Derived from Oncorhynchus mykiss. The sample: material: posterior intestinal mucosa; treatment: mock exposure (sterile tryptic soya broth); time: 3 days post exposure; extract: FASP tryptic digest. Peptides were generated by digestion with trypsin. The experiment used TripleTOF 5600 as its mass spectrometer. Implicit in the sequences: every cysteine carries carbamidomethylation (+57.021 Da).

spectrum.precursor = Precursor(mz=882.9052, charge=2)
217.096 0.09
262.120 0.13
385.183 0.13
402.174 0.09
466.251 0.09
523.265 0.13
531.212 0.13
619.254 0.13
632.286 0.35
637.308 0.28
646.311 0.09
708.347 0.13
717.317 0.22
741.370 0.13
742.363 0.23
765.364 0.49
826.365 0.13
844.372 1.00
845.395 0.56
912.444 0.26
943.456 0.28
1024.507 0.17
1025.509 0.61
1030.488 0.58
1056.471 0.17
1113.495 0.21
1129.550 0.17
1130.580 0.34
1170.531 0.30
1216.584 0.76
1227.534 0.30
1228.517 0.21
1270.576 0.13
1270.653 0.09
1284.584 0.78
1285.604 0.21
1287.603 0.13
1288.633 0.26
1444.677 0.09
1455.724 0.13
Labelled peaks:
- 531.212: b5-18
- 717.317: b7-18
- 826.365: y8-18
- 844.372: y8
- 943.456: y9
- 1030.488: y10
- 1129.550: y11
- 1216.584: y12
- 1270.576: y13-17
- 1287.603: y13
Possible peptides:
- TDFNASVSVPDSSGPER - 90%
Modifications: none
Chemical formula: C73H113N21O30
Bonds covered: 6 of 16
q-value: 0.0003
Observed mass: 1763.796 Da